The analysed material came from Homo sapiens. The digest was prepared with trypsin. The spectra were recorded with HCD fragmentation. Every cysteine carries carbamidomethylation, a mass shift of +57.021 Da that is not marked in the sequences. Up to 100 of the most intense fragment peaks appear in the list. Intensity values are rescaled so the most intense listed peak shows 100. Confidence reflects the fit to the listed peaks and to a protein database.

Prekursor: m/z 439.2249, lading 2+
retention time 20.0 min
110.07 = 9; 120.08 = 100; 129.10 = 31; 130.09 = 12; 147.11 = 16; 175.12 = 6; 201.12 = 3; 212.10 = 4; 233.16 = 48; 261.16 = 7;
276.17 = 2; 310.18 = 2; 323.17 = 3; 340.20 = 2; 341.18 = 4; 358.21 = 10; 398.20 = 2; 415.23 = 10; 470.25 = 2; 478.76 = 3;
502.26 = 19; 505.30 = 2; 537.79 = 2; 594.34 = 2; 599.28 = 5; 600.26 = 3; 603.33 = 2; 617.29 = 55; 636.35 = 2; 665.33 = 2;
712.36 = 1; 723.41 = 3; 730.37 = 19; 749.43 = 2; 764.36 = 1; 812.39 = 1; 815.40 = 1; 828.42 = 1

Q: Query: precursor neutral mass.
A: 876.435 Da, i.e. (m/z − 1.00728) × 2.

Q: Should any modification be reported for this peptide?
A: Modifications to report: none.

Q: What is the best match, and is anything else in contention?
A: FLDSGPNK, near certain, 99%

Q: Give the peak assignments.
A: 120.08 imm(F), 129.10 y1-18, 130.09 y1-17, 147.11 y1, 212.10 int(PN), 233.16 a2, 261.16 b2, 340.20 y3-18, 341.18 y3-17, 358.21 y3, 398.20 y4-17, 415.23 y4, 502.26 y5, 599.28 b6-18, 600.26 y6-17, 617.29 b6, 712.36 y7-18, 730.37 y7

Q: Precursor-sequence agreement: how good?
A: Taking 439.2243 as the calculated m/z, the error equals +1.3 ppm.

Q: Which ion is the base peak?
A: The m/z 120.08 peak is imm(F), meaning the immonium ion of phenylalanine.

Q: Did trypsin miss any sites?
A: It has none.

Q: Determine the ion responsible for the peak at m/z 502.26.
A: m/z 502.26 is labelled y5, which refers to the last 5 residues (SGPNK), charge 1+.